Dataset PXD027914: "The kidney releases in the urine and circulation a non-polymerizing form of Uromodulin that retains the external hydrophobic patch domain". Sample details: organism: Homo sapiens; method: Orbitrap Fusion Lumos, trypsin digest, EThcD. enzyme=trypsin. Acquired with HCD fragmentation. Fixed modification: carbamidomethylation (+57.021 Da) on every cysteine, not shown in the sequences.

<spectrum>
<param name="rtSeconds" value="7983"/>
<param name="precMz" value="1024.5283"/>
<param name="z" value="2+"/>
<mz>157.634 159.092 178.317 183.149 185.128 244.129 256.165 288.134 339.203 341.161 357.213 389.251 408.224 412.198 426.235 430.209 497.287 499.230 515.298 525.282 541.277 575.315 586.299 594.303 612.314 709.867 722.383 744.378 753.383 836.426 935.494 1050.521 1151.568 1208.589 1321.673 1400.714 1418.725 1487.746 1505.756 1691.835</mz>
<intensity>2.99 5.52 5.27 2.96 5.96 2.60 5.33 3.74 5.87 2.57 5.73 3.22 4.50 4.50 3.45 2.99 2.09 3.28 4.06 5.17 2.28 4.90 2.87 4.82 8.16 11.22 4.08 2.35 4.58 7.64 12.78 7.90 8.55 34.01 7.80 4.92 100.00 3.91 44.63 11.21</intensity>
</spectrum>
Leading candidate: IAATWSPIGTDVNFGEITR
Certainty: 75%
Other candidates: IAATWSPLGTDVNFGEITR (confidence 25%)
Mass alone cannot separate the I and L versions.
Neutral mass: 2047.042 Da
Explained peaks for the leading candidate:
- 1418.725: y13
- 1505.756: y14
- 1208.589: y11
- 935.494: y8
- 709.867: y13++
- 1691.835: y15
- 1151.568: y10
- 612.314: b6-H2O
- 1050.521: y9
- 1321.673: y12
- 836.426: y7
- 185.128: b2
- 339.203: b4-H2O
- 357.213: b4
- 159.092: imm(W)
- 256.165: b3
- 525.282: b5-H2O
- 1400.714: y13-H2O
- 575.315: y5
- 753.383: y14++
- 722.383: y6
- 1487.746: y14-H2O
- 288.134: int. TW
- 389.251: y3
- 430.209: int. AATW
- 244.129: int. AAT
- 744.378: y14-H2O++